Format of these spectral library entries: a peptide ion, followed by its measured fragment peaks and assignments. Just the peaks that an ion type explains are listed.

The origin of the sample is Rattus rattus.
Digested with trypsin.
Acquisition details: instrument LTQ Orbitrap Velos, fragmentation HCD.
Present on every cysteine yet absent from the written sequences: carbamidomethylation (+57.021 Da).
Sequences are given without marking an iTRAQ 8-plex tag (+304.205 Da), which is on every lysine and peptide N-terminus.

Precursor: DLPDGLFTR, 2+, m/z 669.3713
112.087 : 3 (immonium R-NH3)
158.092 : 6 (y1-NH3+)
175.119 : 26 (y1+)
213.087 : 3 (int. PD)
221.129 : 3 (int. FT-CO)
249.123 : 4 (int. FT)
259.140 : 10 (y2-NH3+)
270.108 : 9 (int. PDG)
276.167 : 5 (y2+)
318.182 : 3 (int. GLF)
383.192 : 8 (int. LPDG)
406.208 : 9 (y3-NH3+)
419.233 : 8 (int. GLFT)
420.236 : 91 (b1+)
423.237 : 4 (y3+)
505.325 : 7 (a2+)
530.261 : 3 (int. PDGLF)
533.321 : 19 (b2+)
575.331 : 2 (y5-H2O+)
576.312 : 3 (y5-NH3+)
593.341 : 100 (y5+)
691.342 : 5 (y6-NH3+)
708.368 : 7 (y6+)
745.400 : 11 (b4+)
788.396 : 6 (y7-NH3+)
802.421 : 13 (b5+)
805.419 : 32 (y7+)
887.509 : 4 (a6+)
900.493 : 3 (y8-H2O+)
901.477 : 3 (y8-NH3+)
915.503 : 8 (b6+)
918.504 : 47 (y8+)
Confidence: firm, 99%